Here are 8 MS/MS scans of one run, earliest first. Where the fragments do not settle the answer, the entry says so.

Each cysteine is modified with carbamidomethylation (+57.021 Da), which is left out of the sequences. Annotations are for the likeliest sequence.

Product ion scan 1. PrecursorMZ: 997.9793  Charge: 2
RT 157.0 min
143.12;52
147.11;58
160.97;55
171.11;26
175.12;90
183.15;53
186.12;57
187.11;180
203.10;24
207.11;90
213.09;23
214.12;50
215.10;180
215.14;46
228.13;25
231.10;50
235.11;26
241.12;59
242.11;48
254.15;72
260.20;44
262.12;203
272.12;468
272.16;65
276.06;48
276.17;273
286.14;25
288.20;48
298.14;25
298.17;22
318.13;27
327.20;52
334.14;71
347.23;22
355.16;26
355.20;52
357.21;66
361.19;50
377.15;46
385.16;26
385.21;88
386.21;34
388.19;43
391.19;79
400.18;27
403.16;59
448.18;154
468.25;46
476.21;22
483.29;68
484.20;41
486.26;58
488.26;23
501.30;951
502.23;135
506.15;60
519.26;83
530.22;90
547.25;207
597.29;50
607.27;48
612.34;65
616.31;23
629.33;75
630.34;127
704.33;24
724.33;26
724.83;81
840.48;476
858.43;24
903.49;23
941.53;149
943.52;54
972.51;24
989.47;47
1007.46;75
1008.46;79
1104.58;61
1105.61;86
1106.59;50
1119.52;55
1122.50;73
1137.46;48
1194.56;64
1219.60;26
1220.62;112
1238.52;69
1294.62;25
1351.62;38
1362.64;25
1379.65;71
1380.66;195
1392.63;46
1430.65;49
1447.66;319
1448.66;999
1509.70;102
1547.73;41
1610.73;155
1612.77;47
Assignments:
y(1): 175.12
y(2): 276.17
y(3): 391.19
y(5): 607.27
b(3): 334.14
b(4): 448.18
b(5): 547.25
b(5)-NH3: 530.22
Putative IDs:
1) ADFNVPLDDTGKITDDTR selected as M+2, 55%
2) something unlisted, 45%

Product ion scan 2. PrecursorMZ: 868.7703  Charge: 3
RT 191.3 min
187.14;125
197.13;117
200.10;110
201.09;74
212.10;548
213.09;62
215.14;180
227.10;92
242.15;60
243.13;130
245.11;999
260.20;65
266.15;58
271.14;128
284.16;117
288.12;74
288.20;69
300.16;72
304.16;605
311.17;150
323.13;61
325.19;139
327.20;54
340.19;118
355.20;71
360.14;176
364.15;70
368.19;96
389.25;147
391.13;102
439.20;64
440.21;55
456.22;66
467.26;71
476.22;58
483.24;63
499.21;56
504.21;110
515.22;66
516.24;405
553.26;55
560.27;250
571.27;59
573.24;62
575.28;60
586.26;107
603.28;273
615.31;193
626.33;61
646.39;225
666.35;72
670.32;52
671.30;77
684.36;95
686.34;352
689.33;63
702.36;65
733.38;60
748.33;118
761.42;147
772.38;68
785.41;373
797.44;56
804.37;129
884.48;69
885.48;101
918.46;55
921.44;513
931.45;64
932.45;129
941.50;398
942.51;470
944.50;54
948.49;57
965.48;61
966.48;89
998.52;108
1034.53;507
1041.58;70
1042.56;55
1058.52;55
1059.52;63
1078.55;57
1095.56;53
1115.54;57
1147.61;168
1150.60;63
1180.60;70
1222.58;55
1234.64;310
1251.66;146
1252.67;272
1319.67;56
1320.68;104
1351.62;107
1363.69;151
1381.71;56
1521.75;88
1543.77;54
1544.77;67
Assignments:
y(2): 304.16
y(4): 516.24
y(5): 615.31
y(6): 686.34
y(7): 785.41
y(8): 884.48
y(9): 941.50
y(12): 1251.66
y(12)++: 626.33
b(2): 201.09
y(4)-NH3: 499.21
y(12)-NH3: 1234.64
y(13)-NH3: 1363.69
b(5)-H2O: 439.20
b(6)-H2O: 586.26
int. NVG: 271.14
int. PNV: 311.17
int. GVVA: 327.20
int. IEP: 340.19
int. PNVG: 368.19
int. EPNV: 440.21
int. PNVGV: 467.26
int. CTIE: 504.21
int. PFCTIE: 748.33
y(8) 13C: 885.48
y(9) 13C: 942.51
y(12) 13C: 1252.67
Putative IDs:
1) AEAANFPFCTIEPNVGVVAVPDER selected as M+2, 90%
Mods: only the fixed ones

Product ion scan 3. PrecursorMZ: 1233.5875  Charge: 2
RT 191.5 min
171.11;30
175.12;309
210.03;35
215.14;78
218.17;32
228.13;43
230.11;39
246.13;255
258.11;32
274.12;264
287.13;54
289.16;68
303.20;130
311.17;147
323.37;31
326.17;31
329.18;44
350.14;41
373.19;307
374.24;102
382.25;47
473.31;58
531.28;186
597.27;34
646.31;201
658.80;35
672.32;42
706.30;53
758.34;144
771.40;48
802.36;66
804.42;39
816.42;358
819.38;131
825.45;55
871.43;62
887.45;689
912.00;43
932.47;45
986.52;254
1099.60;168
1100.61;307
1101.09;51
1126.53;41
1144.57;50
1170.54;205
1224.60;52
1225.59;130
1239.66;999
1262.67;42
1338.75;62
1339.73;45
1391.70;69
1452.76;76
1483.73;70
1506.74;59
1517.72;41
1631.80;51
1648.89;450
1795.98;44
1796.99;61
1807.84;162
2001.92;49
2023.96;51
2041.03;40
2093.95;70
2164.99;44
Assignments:
y(1): 175.12
y(2): 289.16
y(4): 531.28
y(5): 646.31
y(7): 816.42
y(8): 887.45
y(9): 986.52
y(10): 1099.60
y(11): 1262.67
y(12): 1391.70
y(13): 1506.74
y(16): 1807.84
y(20): 2093.95
b(2): 274.12
b(3): 373.19
y(22)-H2O++: 1144.57
a(2): 246.13
prec-H2O++: 1224.60
int. VA: 171.11
int. IN: 228.13
int. AGGT: 287.13
Putative IDs:
1) CLVAGGTGPM(ox)DEYLVAGIDEINR, 99%
Mods: oxidation on M10

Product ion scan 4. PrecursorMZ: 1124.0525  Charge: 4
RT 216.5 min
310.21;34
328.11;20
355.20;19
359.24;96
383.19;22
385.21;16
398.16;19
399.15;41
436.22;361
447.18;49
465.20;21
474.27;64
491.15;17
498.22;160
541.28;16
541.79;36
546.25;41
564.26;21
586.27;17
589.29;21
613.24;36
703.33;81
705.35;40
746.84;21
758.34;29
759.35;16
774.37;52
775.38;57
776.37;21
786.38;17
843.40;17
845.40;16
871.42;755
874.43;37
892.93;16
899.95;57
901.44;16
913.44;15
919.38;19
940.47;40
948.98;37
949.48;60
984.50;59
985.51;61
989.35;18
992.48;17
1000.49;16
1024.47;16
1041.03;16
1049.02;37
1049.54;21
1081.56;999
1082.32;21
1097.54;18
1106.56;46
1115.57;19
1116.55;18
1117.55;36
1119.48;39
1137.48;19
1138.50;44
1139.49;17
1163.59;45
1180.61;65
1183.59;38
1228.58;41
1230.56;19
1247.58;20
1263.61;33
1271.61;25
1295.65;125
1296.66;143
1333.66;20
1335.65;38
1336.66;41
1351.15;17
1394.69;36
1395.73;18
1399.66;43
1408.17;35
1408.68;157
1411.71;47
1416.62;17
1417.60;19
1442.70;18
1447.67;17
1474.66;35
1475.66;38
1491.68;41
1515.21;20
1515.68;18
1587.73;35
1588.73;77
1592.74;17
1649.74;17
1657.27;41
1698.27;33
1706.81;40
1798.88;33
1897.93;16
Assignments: -
Putative IDs: no confident match

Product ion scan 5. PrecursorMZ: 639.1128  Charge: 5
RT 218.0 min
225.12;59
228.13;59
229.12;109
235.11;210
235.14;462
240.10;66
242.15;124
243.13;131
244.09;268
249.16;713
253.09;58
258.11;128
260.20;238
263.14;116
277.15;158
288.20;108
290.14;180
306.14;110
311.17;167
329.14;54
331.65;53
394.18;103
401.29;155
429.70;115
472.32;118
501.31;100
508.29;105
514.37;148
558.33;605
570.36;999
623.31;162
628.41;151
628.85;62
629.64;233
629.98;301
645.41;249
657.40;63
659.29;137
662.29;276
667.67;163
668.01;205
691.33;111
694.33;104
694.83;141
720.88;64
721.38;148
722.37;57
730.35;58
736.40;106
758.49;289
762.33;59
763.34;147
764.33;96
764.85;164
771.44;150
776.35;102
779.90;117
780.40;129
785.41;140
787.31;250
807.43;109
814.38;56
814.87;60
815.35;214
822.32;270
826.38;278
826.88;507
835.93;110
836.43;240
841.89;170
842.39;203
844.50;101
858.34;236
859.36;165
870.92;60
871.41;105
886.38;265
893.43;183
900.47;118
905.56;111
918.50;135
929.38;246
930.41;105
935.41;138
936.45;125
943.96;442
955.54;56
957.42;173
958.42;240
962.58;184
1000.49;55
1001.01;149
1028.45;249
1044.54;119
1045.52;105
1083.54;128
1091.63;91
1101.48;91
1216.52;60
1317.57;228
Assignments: -
Putative IDs: no reliable match

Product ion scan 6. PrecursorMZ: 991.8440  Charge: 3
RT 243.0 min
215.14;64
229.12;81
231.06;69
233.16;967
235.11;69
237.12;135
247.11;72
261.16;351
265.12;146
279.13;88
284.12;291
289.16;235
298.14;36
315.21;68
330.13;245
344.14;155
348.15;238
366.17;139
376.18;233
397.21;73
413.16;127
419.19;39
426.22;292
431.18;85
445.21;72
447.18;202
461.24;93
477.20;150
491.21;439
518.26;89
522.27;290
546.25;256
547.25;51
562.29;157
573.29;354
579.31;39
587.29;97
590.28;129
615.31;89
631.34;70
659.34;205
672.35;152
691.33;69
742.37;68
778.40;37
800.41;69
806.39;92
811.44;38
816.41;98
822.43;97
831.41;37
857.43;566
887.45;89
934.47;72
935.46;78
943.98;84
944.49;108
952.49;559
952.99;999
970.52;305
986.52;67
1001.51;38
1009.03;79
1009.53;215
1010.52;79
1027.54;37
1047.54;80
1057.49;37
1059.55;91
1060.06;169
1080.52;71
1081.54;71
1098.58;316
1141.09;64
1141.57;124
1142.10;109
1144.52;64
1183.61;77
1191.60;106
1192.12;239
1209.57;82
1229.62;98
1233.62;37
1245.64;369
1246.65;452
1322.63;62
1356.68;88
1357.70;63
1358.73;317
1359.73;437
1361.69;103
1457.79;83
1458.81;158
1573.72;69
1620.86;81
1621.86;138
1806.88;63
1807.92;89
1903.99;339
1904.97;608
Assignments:
y(2): 289.16
y(3): 426.22
y(4): 573.29
y(5): 672.35
y(6): 800.41
y(7): 857.43
y(8): 970.52
y(9): 1098.58
y(10): 1245.64
y(11): 1358.73
y(12): 1457.79
y(13): 1620.86
y(16): 1903.99
y(16)++: 952.49
y(17)++: 1009.03
y(18)++: 1059.55
y(19)++: 1141.09
y(20)++: 1191.60
b(2): 261.16
b(3): 376.18
b(4): 491.21
b(5): 590.28
b(6): 691.33
y(9)-NH3: 1081.54
y(16)-NH3++: 943.98
a(2): 233.16
a(5): 562.29
int. TL: 215.14
int. ID: 229.12
int. DN(deam): 231.06
int. TY-CO: 237.12
int. TY-H2O: 247.11
int. TY: 265.12
int. PGE: 284.12
int. DN(deam)V: 330.13
int. IDN(deam): 344.14
int. TYT-H2O: 348.15
int. TYT: 366.17
int. DN(deam)VT: 431.18
int. PGEY: 447.18
int. PGEYV: 546.25
y(16)-NH3++ 13C: 944.49
y(16)++ 13C: 952.99
y(17)++ 13C: 1009.53
y(18)++ 13C: 1060.06
y(10) 13C: 1246.65
y(11) 13C: 1359.73
y(13) 13C: 1621.86
y(16) 13C: 1904.97
Putative IDs:
1) FIDN(deam)VTYTLPGEYVLFQLGQVFHNR selected as M+2, 90%
Mods: deamidation on N4

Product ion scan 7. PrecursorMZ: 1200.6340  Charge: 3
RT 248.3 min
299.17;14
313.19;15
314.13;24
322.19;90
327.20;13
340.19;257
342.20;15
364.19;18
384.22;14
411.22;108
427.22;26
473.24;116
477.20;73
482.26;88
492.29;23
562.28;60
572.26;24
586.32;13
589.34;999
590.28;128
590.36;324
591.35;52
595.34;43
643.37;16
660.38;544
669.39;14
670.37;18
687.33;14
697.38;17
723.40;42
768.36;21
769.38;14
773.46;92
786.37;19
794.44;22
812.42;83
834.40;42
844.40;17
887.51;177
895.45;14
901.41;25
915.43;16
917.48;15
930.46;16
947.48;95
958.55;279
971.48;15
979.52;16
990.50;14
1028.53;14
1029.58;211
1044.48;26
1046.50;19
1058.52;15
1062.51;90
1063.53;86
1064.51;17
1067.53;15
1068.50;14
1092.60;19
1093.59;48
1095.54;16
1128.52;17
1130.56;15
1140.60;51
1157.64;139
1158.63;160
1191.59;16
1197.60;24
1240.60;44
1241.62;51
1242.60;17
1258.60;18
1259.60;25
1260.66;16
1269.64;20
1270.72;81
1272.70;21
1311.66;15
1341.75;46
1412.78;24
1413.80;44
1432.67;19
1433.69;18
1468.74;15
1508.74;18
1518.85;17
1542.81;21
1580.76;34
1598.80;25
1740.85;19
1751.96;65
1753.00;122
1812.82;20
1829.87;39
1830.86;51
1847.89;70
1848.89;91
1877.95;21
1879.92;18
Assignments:
y(2): 322.19
y(4): 492.29
y(5): 589.34
y(6): 660.38
y(7): 773.46
y(8): 887.51
y(9): 958.55
y(10): 1029.58
y(11): 1157.64
y(12): 1270.72
y(13): 1341.75
y(14): 1412.78
y(17): 1751.96
b(4): 477.20
b(5): 590.28
b(6): 687.33
b(7): 834.40
b(8): 947.48
b(9): 1062.51
b(12): 1432.67
b(17): 1847.89
y(11)-NH3: 1140.60
y(25)-NH3++: 1260.66
b(17)-H2O: 1829.87
a(5): 562.28
int. ANI: 299.17
int. ALQ: 313.19
int. SPE: 314.13
int. PEL: 340.19
int. AALQ: 384.22
int. PLEA: 411.22
int. PFLD: 473.24
int. PLEAA: 482.26
int. PLEAAL: 595.34
y(11) 13C: 1158.63
b(17) 13C: 1848.89
Putative IDs:
1) YSPELPFLDPLCGSGTLPLEAALQAANIAPGLFR selected as M+1, 99%
Mods: only the fixed ones

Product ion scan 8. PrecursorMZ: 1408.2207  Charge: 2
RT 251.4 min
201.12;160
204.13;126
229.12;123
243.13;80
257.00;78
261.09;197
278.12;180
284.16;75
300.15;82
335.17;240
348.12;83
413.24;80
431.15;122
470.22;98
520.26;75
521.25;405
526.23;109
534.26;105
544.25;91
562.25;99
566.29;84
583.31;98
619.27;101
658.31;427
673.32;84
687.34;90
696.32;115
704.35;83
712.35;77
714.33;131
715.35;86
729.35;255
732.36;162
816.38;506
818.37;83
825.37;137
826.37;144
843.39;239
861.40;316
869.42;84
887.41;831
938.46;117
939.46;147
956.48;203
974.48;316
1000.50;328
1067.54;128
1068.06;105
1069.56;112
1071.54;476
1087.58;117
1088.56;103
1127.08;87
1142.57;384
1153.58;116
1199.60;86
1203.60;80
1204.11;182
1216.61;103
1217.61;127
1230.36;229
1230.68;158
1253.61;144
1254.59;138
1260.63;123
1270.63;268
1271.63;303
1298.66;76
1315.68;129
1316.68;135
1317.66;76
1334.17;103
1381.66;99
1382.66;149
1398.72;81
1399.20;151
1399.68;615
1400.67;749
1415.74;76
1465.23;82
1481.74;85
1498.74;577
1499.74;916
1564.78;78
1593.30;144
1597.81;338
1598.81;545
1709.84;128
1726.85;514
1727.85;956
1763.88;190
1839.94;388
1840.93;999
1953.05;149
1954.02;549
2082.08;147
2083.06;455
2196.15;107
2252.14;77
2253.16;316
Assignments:
y(2): 204.13
y(3): 335.17
y(4): 521.25
y(5): 658.31
y(6): 729.35
y(7): 816.38
y(8): 887.41
y(9): 1000.50
y(10): 1071.54
y(11): 1142.57
y(12): 1270.63
y(13): 1399.68
y(14): 1498.74
y(15): 1597.81
y(16): 1726.85
y(17): 1839.94
y(19): 2082.08
b(2): 261.09
b(3): 348.12
b(5): 562.25
b(6): 619.27
b(7): 732.36
b(8): 861.40
b(9): 974.48
b(10): 1087.58
b(11): 1216.61
b(12): 1315.68
b(25)++: 1334.17
y(12)-NH3: 1253.61
y(13)-H2O: 1381.66
y(13)-NH3: 1382.66
y(16)-NH3: 1709.84
b(5)-H2O: 544.25
b(8)-H2O: 843.39
b(9)-H2O: 956.48
b(10)-H2O: 1069.56
a(5): 534.26
int. EV-CO: 201.12
int. EV: 229.12
int. LE: 243.13
int. GLE: 300.15
int. LGLE: 413.24
b(11) 13C: 1217.61
y(12) 13C: 1271.63
b(12) 13C: 1316.68
y(13) 13C: 1400.67
y(14) 13C: 1499.74
y(15) 13C: 1598.81
y(16) 13C: 1727.85
y(17) 13C: 1840.93
Putative IDs:
1) MESTLGLEIIEVVEQAAIASAHWMGK selected as M+2, 99%
Mods: none

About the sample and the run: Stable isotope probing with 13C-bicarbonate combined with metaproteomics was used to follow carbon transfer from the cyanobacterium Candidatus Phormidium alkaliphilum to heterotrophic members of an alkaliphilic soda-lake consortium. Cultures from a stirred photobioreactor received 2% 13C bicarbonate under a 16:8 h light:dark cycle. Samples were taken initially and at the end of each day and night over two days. Enzyme used for proteolysis: trypsin. For these measurements the instrument was Q Exactive and fragmentation was done by HCD.